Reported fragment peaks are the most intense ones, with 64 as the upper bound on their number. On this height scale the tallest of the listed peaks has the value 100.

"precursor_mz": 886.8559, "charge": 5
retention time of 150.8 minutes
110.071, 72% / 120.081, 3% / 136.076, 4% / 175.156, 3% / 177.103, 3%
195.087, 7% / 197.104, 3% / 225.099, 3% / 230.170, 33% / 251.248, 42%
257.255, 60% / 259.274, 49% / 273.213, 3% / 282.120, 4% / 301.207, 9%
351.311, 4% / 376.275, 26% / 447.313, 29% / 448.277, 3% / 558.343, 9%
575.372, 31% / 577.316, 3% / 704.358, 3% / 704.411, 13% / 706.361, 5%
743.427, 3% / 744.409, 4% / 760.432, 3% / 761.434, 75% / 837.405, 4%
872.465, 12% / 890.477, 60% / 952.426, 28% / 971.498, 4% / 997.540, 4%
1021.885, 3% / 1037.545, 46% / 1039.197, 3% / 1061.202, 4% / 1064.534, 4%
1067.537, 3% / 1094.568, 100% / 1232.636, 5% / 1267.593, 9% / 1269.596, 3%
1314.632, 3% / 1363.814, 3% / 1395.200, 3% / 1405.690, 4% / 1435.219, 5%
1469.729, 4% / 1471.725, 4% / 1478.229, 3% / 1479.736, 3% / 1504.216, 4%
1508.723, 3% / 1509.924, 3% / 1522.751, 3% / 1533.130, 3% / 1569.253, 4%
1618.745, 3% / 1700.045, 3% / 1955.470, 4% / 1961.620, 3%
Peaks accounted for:
110.071,H immonium
120.081,F immonium
195.087,internal HG
197.104,internal SH-CO
225.099,internal SH
230.170,tag ion
273.213,a1
282.120,internal SHG
301.207,b1
376.275,y1
447.313,y2
448.277,b2
558.343,y3-NH3
575.372,y3
577.316,b3
704.411,y4
706.361,b4
743.427,y5-H2O
744.409,y5-NH3
761.434,y5
837.405,b5
872.465,y6-H2O
890.477,y6
952.426,b6
971.498,b21+++
1037.545,y7
1094.568,y8
1405.690,y11
Proposed sequence: (tmt)-AFEEMDK(tmt)DGSGSLTK(tmt)EELEAGLSSHGFEGEQAK(tmt)
Probability correct: 99%
Next best: none found
Theoretical neutral mass: 4429.2407 Da
Explained intensity: 69%
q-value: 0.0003
Species: Mytilus galloprovincialis
Neutral mass: 4429.243 Da

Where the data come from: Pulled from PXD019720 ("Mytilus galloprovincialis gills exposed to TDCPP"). The sample under study is from Mytilus galloprovincialis. Conditions of this sample: run type: fraction series; material: gills; mixed conditions: control, solvent control (acetone) and TDCPP 10 µg/L at 7 and 28 days; extract: high pH reversed-phase peptide fraction; fraction: fraction 4. Cleaved with trypsin. Acquired on LTQ Orbitrap Elite.